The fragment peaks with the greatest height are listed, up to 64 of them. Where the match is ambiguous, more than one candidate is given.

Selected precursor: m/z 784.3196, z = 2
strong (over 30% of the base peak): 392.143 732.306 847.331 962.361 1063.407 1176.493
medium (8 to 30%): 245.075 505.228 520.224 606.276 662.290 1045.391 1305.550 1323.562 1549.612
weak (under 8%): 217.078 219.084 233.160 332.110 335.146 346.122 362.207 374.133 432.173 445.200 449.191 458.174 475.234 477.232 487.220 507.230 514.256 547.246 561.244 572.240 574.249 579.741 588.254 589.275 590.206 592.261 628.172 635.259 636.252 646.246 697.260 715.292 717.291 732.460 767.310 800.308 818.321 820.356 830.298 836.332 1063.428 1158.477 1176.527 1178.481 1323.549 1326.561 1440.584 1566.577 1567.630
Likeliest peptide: DEFLTDDPDANC[Carbamidomethyl]R
Reliability: high, 99%
PTMs: carbamidomethylation on C12
Chemical formula: C63H94N18O27S
Error: -0.6 ppm
Bond coverage: 10 of 12
Residues the ladder does not order: D1-E2, C12-R13
Annotated peaks: 732.306 y6+, 1063.407 y9+, 392.143 b3+, 847.331 y7+, 962.361 y8+, 1176.493 y10+, 505.228 b4+, 1323.562 y11+, 520.224 y4+, 606.276 b5+, 245.075 b2+, 1045.391 y9-H2O+, 662.290 y11++, 1305.550 y11-H2O+, 1158.477 y10-H2O+, 449.191 y3+, 332.110 int. TDD, 335.146 y2+, 1567.630 parent+, 836.332 b7+, 579.741 y10-H2O++, 818.321 b7-H2O+, 635.259 y5+, 477.232 a4+, 374.133 b3-H2O+, 362.207 int. FLT, 487.220 b4-H2O+, 217.078 a2+, 830.298 y7-NH3+

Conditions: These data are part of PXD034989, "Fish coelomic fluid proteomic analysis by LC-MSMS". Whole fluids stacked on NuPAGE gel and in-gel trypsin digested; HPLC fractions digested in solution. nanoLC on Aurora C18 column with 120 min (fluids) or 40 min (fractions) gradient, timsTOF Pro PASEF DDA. Digestion enzyme: trypsin. Mass spectrometer used: timsTOF Pro.